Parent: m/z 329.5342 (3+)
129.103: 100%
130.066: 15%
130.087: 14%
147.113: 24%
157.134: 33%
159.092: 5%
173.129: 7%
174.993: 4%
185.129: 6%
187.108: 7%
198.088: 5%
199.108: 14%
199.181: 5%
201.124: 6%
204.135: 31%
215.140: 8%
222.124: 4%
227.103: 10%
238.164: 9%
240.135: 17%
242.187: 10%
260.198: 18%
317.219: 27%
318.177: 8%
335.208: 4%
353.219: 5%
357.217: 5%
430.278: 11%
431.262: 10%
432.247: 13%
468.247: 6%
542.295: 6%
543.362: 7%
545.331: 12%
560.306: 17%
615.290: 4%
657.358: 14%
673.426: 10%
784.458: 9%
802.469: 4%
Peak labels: 147.113 (y1) | 260.198 (y2) | 432.247 (y3) | 545.331 (y4) | 673.426 (y5) | 802.469 (y6) | 185.129 (b2) | 129.103 (y1-18) | 130.087 (y1-17) | 242.187 (y2-18) | 784.458 (y6-18) | 157.134 (a2)
Suggested sequence: ALEKID[Carbamidomethyl]LK
Conf.: 75%
Measured neutral mass: 985.581 Da

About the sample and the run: The sample was obtained from Mus musculus. Proteins were digested with trypsin. Data acquired on Q Exactive HF. Multiply charged fragments may be listed at their singly charged m/z, since the data were charge-deconvoluted.